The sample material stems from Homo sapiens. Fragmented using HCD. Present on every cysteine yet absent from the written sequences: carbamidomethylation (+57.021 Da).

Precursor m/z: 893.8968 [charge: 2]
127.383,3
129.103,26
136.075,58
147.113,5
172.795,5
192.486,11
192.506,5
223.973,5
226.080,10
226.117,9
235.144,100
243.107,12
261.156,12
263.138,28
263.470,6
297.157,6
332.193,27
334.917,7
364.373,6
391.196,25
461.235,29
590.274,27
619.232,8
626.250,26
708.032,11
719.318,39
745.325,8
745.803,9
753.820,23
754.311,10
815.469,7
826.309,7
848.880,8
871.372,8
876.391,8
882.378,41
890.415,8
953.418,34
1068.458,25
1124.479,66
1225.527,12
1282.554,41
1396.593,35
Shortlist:
* YVQNGTGNAYEEEANK, 99%
Mods: none; Backbone bonds with an ion: 13 of 15; Protein match: CCR4-NOT transcription complex subunit 7 (CNOT7, Q9UIV1); Measured neutral mass: 1785.779 Da; Residues the ladder does not order: Y1-V2, G7-N8
Annotation: 129.103 is y1-H2O, 136.075 is imm. Y, 147.113 is y1, 235.144 is a2, 243.107 is int QN, 261.156 is y2, 263.138 is b2, 332.193 is y3, 391.196 is b3, 461.235 is y4, 590.274 is y5, 719.318 is y6, 753.820 is y14-H2O^2, 754.311 is y14-NH3^2, 882.378 is y7, 953.418 is y8, 1068.458 is b10, 1124.479 is y10, 1225.527 is y11, 1282.554 is y12, 1396.593 is y13